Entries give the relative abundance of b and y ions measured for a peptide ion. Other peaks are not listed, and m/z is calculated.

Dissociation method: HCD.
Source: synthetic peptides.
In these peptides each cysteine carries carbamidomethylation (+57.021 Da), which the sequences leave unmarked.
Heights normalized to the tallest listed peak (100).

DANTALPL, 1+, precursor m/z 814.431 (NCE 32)
187.071 [12] (b2)
229.155 [100] (y2)
301.114 [29] (b3)
342.239 [27] (y3)
402.162 [53] (b4)
473.199 [98] (b5)
586.283 [17] (b6)

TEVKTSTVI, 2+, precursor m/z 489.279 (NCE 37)
132.102 [100] (y1)
231.098 [80] (b2)
231.170 [15] (y2)
330.166 [18] (b3)
374.198 [3] (b7(2+))
458.261 [10] (b4)
559.309 [20] (b5)
646.341 [9] (b6)
648.393 [6] (y6)
747.388 [18] (b7)
846.457 [5] (b8)

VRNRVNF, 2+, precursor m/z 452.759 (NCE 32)
166.086 [71] (y1)
256.177 [14] (b2)
263.664 [48] (b4(2+))
280.129 [27] (y2)
313.198 [14] (b5(2+))
370.220 [80] (b3)
403.225 [14] (y6(2+))
526.321 [10] (b4)
535.299 [11] (y4)
649.342 [100] (y5)

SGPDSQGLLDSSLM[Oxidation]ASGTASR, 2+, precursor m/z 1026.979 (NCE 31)
175.119 [18] (y1)
262.151 [18] (y2)
333.188 [16] (y3)
357.140 [37] (b4)
444.173 [20] (b5)
491.257 [35] (y5)
572.231 [10] (b6)
578.289 [42] (y6)
629.253 [11] (b7)
649.326 [46] (y7)
742.337 [14] (b8)
796.362 [35] (y8)
909.446 [15] (y9)
954.952 [19] (y19(2+))
970.448 [14] (b10)
1083.510 [77] (y11)
1198.537 [100] (y12)
1311.621 [95] (y13)
1424.705 [26] (y14)
1481.726 [78] (y15)
1609.785 [9] (y16)
1696.817 [12] (y17)

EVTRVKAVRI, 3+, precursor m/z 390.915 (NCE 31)
132.102 [2] (y1)
229.118 [2] (b2)
288.203 [7] (y2)
357.219 [2] (b6(2+))
387.271 [21] (y3)
421.290 [14] (y7(2+))
458.309 [100] (y4)
471.814 [85] (y8(2+))
520.322 [8] (b9(2+))
521.348 [28] (y9(2+))
586.404 [23] (y5)
685.472 [7] (y6)

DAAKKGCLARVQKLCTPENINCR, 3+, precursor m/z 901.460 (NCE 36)
175.119 [14] (y1)
187.071 [33] (b2)
258.108 [5] (b3)
335.150 [4] (y2)
386.203 [3] (b4)
449.193 [4] (y3)
451.711 [6] (y7(2+))
514.298 [6] (b5)
562.277 [5] (y4)
649.854 [4] (b12(2+))
676.320 [15] (y5)
702.840 [6] (y11(2+))
770.443 [5] (b14(2+))
894.454 [6] (y14(2+))
900.982 [6] (b16(2+))
902.415 [49] (y7)
929.972 [6] (y15(2+))
986.514 [6] (y16(2+))
1003.463 [14] (y8)
1066.530 [12] (y17(2+))
1095.040 [100] (y18(2+))
1159.088 [66] (y19(2+))
1163.493 [21] (y9)
1223.135 [15] (y20(2+))
1276.577 [11] (y10)

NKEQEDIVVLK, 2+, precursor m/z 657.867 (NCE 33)
147.113 [73] (y1)
243.145 [55] (b2)
260.197 [100] (y2)
359.265 [49] (y3)
372.188 [48] (b3)
372.662 [3] (b6(2+))
429.204 [9] (b7(2+))
458.334 [25] (y4)
478.738 [9] (b8(2+))
500.246 [7] (b4)
528.272 [4] (b9(2+))
571.418 [21] (y5)
600.845 [50] (y10(2+))
629.289 [6] (b5)
686.445 [16] (y6)
744.316 [19] (b6)
815.487 [26] (y7)
857.400 [30] (b7)
943.546 [55] (y8)
956.468 [42] (b8)
1055.537 [38] (b9)
1072.589 [94] (y9)
1168.621 [8] (b10)

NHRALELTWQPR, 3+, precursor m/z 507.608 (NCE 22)
252.109 [11] (b2)
272.172 [32] (y2)
293.658 [16] (y4(2+))
296.669 [21] (b5(2+))
344.182 [26] (y5(2+))
361.191 [74] (b6(2+))
400.230 [37] (y3)
400.724 [16] (y6(2+))
417.733 [100] (b7(2+))
468.257 [84] (b8(2+))
479.247 [11] (b4)
561.296 [11] (b9(2+))
586.310 [89] (y4)
592.331 [5] (b5)
625.325 [16] (b10(2+))
635.357 [26] (y10(2+))
687.357 [63] (y5)
721.374 [26] (b6)
800.441 [21] (y6)
834.458 [16] (b7)
929.484 [5] (y7)
935.506 [11] (b8)

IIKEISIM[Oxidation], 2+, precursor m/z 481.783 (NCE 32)
166.053 [100] (y1)
227.175 [6] (b2)
279.137 [13] (y2)
366.169 [5] (y3)
425.241 [3] (y7(2+))
479.253 [3] (y4)
484.313 [11] (b4)
597.397 [4] (b5)
684.429 [10] (b6)
736.391 [35] (y6)
797.513 [2] (b7)
849.475 [12] (y7)

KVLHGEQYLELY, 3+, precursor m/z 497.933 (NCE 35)
182.081 [100] (y1)
295.165 [14] (y2)
341.255 [2] (b3)
396.722 [11] (b7(2+))
478.253 [25] (b8(2+))
478.314 [2] (b4)
534.795 [14] (b9(2+))
599.317 [7] (b10(2+))
664.378 [1] (b6)
792.436 [5] (b7)
955.500 [7] (b8)
1068.584 [3] (b9)

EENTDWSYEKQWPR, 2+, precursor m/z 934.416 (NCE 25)
259.092 [8] (b2)
272.172 [68] (y2)
458.251 [57] (y3)
474.183 [6] (b4)
586.310 [49] (y4)
589.210 [61] (b5)
640.315 [77] (y9(2+))
714.405 [56] (y5)
748.352 [30] (y11(2+))
775.289 [23] (b6)
805.373 [99] (y12(2+))
843.447 [36] (y6)
869.895 [44] (y13(2+))
1006.510 [51] (y7)
1093.542 [100] (y8)
1279.622 [87] (y9)
1394.649 [12] (y10)
1596.660 [11] (b12)

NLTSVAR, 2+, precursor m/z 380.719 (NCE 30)
175.119 [16] (y1)
228.134 [12] (b2)
246.156 [8] (y2)
329.182 [2] (b3)
345.224 [7] (y3)
432.257 [33] (y4)
515.282 [5] (b5)
533.304 [100] (y5)